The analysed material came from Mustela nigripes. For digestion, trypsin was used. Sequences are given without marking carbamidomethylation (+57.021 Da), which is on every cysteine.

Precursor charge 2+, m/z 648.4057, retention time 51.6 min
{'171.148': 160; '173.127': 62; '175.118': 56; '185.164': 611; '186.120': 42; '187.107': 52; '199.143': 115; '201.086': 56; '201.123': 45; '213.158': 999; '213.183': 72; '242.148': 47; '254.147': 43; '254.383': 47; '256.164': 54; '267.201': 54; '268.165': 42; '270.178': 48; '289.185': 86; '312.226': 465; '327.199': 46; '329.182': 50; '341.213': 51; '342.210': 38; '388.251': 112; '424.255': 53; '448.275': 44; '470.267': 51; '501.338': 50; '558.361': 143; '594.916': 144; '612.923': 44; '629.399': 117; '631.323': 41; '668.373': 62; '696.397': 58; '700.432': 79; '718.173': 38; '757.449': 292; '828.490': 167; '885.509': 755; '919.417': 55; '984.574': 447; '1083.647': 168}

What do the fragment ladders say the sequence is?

Precursor m/z = 648.4057, charge = 2+, neutral mass = 1294.797 Da.

From a start of water plus a proton (19.018), the y ions read from the C-terminal end:
y? 289.185: +270.167 = an unassigned stretch
y? 388.251: +99.066 = V
y? 501.338: +113.087 = L/I
y? 558.361: +57.023 = G
y? 629.399: +71.038 = A
y? 700.432: +71.033 = A
y? 757.449: +57.017 = G
y? 828.490: +71.041 = A
y? 885.509: +57.019 = G
y? 984.574: +99.065 = V
y? 1083.647: +99.073 = V
Gap between the last y ion and the whole peptide (MH+): 212.16 = possibly L/I + V

b ions in order from the N-terminus, measured from a proton (1.007):
b2 213.158: +212.151 = possibly L/I + V
b3 312.226: +99.068 = V

Reading, N- to C-terminus: [gap 212.151]VVGAGAAGLV[gap 270.167] (unresolved stretches are given as masses). Each L may be isoleucine.

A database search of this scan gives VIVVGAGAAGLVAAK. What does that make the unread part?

Gap 212.151 -> VI (212.152)
Gap 270.167 -> AAK (270.169)
The whole peptide comes to 1294.797 Da, against 1294.797 measured.

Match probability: 99%
Matched peaks: [(171.148, "int. VV-CO"), (185.164, "a_2"), (199.143, "int. VV"), (201.123, "y_2-NH3"), (213.158, "b_2"), (242.148, "int. AGL"), (256.164, "int. VVG"), (270.178, "int. GLV"), (289.185, "y_3"), (312.226, "b_3"), (327.199, "int. VVGA"), (342.210, "y_8-NH3++"), (388.251, "y_4"), (501.338, "y_5"), (558.361, "y_6"), (629.399, "y_7"), (700.432, "y_8"), (757.449, "y_9"), (828.490, "y_10"), (885.509, "y_11"), (984.574, "y_12"), (1083.647, "y_13")]